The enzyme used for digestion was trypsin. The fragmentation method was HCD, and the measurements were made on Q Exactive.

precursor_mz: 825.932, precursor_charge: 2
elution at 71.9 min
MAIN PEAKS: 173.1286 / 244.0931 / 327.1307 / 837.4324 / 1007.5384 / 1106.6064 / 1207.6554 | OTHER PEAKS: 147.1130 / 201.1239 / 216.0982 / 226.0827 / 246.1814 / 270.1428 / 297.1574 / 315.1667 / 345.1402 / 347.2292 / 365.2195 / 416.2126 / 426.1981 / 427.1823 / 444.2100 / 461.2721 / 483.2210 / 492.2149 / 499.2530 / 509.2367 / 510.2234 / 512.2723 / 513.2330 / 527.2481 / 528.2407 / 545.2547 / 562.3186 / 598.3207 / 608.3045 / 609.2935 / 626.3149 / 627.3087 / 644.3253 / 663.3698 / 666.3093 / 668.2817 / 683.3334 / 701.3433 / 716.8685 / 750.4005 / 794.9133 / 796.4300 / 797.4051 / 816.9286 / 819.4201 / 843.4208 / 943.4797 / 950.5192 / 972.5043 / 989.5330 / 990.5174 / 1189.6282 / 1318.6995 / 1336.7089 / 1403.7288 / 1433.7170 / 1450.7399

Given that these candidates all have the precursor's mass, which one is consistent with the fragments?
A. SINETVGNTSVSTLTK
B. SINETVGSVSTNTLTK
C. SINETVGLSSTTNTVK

C
b and y ions with a match: 14 for A, 14 for B and 20 for C.

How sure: 0.99
Peak identities: 1007.54 is y10; 837.43 is y8; 1106.61 is y11; 1207.66 is y12; 173.13 is a2; 244.09 is int(NE); 327.13 is int(NET-H2O); 950.52 is y9; 750.40 is y7; 626.31 is b6-H2O; 201.12 is b2; 315.17 is b3; 426.20 is b4-H2O; 527.25 is b5-H2O; 1336.71 is y13; 444.21 is b4; 345.14 is int(NET); 545.25 is b5; 1450.74 is y14; 562.32 is y5; 683.33 is b7-H2O; 461.27 is y4; 226.08 is int(NE-H2O); 663.37 is y6; 989.53 is y10-H2O; 427.18 is b4-NH3; 347.23 is y3; 644.33 is b6; 716.87 is y14-H2O 2+; 147.11 is y1; 216.10 is int(TN); 816.93 is prec-H2O 2+; 990.52 is y10-NH3; 246.18 is y2; 701.34 is b7; 1433.72 is y14-NH3; 819.42 is y8-H2O; 797.41 is b8-NH3; 416.21 is a4; 297.16 is b3-H2O